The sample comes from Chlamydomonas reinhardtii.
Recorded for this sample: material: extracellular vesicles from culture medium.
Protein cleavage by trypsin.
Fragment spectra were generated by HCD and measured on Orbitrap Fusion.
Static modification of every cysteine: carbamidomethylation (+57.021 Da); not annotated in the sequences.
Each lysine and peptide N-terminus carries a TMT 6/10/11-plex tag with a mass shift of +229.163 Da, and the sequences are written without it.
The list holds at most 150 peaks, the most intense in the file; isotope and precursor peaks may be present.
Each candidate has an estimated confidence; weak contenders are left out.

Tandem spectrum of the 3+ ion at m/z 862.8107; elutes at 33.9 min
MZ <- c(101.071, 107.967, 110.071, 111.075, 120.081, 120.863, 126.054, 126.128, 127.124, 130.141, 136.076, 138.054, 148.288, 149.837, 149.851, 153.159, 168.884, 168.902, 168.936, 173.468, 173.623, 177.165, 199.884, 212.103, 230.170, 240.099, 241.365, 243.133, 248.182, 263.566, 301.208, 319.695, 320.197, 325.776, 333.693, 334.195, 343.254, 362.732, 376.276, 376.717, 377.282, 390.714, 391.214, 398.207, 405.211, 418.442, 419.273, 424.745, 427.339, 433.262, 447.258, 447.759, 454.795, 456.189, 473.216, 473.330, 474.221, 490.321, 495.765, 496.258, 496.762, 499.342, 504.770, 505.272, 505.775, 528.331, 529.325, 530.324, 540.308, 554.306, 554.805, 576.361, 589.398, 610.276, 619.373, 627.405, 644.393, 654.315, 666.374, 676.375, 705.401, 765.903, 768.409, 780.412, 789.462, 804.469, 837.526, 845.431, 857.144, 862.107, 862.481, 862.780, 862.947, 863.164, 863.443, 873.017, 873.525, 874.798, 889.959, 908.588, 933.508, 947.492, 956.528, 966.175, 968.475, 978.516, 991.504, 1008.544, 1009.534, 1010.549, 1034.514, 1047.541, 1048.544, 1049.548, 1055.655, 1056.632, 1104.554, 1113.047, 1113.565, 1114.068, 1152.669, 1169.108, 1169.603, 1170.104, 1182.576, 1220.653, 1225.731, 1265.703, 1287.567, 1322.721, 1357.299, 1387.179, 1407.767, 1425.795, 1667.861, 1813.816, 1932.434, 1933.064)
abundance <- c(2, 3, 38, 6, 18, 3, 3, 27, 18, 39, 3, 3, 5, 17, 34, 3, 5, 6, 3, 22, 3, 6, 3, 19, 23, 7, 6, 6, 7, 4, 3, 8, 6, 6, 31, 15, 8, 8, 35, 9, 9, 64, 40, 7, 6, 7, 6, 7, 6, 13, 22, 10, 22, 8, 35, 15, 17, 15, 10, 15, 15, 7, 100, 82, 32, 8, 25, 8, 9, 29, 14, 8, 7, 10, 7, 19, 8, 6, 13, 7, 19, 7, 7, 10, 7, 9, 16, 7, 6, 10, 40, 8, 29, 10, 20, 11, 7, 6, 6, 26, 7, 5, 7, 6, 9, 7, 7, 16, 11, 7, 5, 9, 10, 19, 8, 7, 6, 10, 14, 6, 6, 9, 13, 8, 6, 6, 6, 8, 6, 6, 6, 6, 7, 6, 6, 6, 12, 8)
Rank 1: AVVGAPIAFVAENANEVEEAK (99%)
Molecular formula: C110[13C]8H190N26[15N]2O36; Calculated mass: 2585.4107 Da; Error: -0.2 ppm; Matched intensity: 18%; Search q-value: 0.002; Observed mass: 2585.410 Da; Residues the ladder does not order: G4-A5, P6-I7, V10-A11, E12-A14, E19-A20
Ions assigned: Imm-F 120.081, reporter 126.128, reporter 127.124, reporter 130.141, intact tag 230.170, b1+ 301.208, y1+ 376.276, y1+ isotope 377.282, b3+ 499.342, y3+ 576.361, b5+ 627.405, y4+ 705.401, y5+ 804.469, b7+ 837.526, precursor-NH3+++ 857.144, b8+ 908.588, y6+ 933.508, y7+ 1047.541, y7+ isotope 1048.544, b9+ 1055.655, b11+ 1225.731